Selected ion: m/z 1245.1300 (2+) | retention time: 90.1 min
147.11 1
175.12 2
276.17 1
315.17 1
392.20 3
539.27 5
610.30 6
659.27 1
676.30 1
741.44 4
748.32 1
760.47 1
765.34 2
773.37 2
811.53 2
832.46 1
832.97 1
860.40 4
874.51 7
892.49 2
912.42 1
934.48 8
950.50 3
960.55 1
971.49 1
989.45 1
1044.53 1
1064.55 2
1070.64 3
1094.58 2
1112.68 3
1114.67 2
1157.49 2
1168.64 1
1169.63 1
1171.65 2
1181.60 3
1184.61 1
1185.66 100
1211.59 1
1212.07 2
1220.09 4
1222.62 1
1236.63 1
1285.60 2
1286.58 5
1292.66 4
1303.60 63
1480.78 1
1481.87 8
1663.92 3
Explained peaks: y1 147.11 | int. NSL 315.17 | y3 392.20 | y4 539.27 | y5 610.30 | y6 773.37 | y7 860.40 | y8 989.45 | b10-H2O 1168.64 | b10-NH3 1169.63 | y11-H2O 1285.60 | y11-NH3 1286.58 | y11 1303.60
Ranked matches:
* EKQRDKVSSKNSLESYAFNMK, 90%
Formula: C106H173N31O36S | Measured neutral mass: 2488.245 Da | Stretches of unproven order: E1-K10, N11-L13, N19-M20

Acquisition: The sample was sourced from Homo sapiens. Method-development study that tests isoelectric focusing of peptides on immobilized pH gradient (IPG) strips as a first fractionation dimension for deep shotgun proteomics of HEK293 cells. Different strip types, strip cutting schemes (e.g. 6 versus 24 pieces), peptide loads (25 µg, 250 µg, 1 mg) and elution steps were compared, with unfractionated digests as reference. The technique used to fragment the peptides was HCD.